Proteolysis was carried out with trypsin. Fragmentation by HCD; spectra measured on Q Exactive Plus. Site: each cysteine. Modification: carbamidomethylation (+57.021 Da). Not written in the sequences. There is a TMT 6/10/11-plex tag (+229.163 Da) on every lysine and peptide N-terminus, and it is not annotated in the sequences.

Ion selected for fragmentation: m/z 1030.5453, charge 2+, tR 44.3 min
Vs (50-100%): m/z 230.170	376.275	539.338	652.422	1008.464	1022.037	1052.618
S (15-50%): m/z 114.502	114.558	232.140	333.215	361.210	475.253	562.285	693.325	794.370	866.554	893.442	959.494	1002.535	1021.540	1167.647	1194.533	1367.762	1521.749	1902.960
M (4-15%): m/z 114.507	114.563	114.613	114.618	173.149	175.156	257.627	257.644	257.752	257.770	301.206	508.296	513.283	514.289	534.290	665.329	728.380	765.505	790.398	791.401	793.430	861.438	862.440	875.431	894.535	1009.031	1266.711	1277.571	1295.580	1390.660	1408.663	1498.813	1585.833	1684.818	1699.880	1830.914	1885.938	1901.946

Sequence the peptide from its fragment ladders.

With m/z 1030.5453 and charge 2+, the precursor has a neutral mass of 2059.076 Da.

y-ion series, C-terminus onward, starting at 19.018 (water plus a proton):
y1 376.275: +357.257 = K(+229.16)
y2 539.338: +163.063 = Y
y3 652.422: +113.084 = L/I
y4 765.505: +113.083 = L/I
y5 866.554: +101.049 = T
y(n) 1052.618: +186.064 = a gap that could be W, or A + D, or E + G
y(n) 1167.647: +115.029 = D
y(n) 1266.711: +99.064 = V
y(n) 1367.762: +101.051 = T
y(n) 1498.813: +131.051 = M
y(n) 1585.833: +87.020 = S
y(n) 1699.880: +114.047 = N
MH+ - last y ion: 360.20 = M with the terminal +229.16

The b series is read from the N-terminus and starts from a proton (1.007):
b1 361.210: +360.203 = M with the terminal +229.16
b2 475.253: +114.043 = N
b3 562.285: +87.032 = S
b4 693.325: +131.040 = M
b5 794.370: +101.045 = T
b6 893.442: +99.072 = V
b7 1008.464: +115.022 = D
b(n) 1194.533: +186.069 = a gap that could be W, or A + D, or E + G
b(n) 1295.580: +101.047 = T
b(n) 1408.663: +113.083 = L/I
b(n) 1521.749: +113.086 = L/I
b(n) 1684.818: +163.069 = Y
From the last b ion to the whole peptide (MH+ - H2O): 357.25 = K(+229.16)

Partial sequence: MNSMTVD{186.069}TLLYK. Each L may be isoleucine.

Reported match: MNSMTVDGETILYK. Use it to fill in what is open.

- GE: calculated 186.064, observed 186.069
Peptide mass: 2059.074 Da (calculated).

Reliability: 99%
Peak identities: 376.28 y1 | 539.34 y2 | 652.42 y3 | 765.51 y4 | 866.55 y5 | 1052.62 y7 | 1167.65 y8 | 1266.71 y9 | 1367.76 y10 | 1498.81 y11 | 1585.83 y12 | 1699.88 y13 | 361.21 b1 | 475.25 b2 | 562.29 b3 | 693.33 b4 | 794.37 b5 | 893.44 b6 | 1008.46 b7 | 1194.53 b9 | 1295.58 b10 | 1408.66 b11 | 1521.75 b12 | 1684.82 b13 | 875.43 b6-H2O | 1277.57 b10-H2O | 1390.66 b11-H2O | 333.22 a1 | 534.29 a3 | 665.33 a4 | 1021.54 p-H2O^2+ | 1022.04 p-NH3^2+ | 230.17 whole tag